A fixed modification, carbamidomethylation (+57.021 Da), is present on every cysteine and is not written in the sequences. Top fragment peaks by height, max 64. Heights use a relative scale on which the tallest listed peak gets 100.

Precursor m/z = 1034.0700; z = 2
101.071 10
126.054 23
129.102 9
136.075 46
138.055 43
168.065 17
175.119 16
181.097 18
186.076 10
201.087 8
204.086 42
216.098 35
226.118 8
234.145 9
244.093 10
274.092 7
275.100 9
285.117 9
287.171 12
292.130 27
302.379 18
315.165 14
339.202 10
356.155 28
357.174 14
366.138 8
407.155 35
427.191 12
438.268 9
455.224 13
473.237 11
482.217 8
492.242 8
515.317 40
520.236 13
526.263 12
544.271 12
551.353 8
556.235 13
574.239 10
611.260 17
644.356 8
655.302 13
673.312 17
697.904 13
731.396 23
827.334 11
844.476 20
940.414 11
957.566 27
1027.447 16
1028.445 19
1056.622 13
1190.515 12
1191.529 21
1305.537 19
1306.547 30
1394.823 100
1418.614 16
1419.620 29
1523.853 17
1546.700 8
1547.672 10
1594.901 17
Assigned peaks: 234.145 y2 +SK, 515.317 y5 +PLA, 644.356 y6 +E, 731.396 y7 +S, 844.476 y8 +L, 957.566 y9 +L, 1056.622 y10 +V, 1394.823 y13 +PQL, 697.904 y13(2+), 1523.853 y14 +E, 1594.901 y15 +A, 216.098 b3 +SGA, 315.165 b4 +V, 473.237 b6 +SA, 544.271 b7 +A, 673.312 b8 +E, 129.102 y1-18, 287.171 y3-18, 455.224 b6-18, 526.263 b7-18, 655.302 b8-18, 339.202 int. PQL, 438.268 int. PQLV, 551.353 int. PQLVL, 101.071 Imm-Q
Possible peptides: {"SGAVSAAEPQLVLLSEPLASK": "very strong, 99%"}
Chemical formula: C91H155N23O31; Mass error: -0.2 ppm; Backbone bonds with an ion: 12 of 20; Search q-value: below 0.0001
Further peaks fit a co-eluting peptide: YQDLQLDYSLTDEFCR (2+, m/z 1033.46): 175.119 y1, 292.130 b2, 407.155 b3, 482.217 y3, 520.236 b4, 611.260 y4, 827.334 y6, 940.414 y7, 1027.447 y8, 1190.515 y9, 1305.537 y10, 1418.614 y11, 1546.700 y12

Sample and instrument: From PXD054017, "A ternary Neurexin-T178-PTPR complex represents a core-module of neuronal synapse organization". Species listed for the study: Mus musculus and Rattus norvegicus. Proteolysis was carried out with trypsin. The data were collected using HCD fragmentation.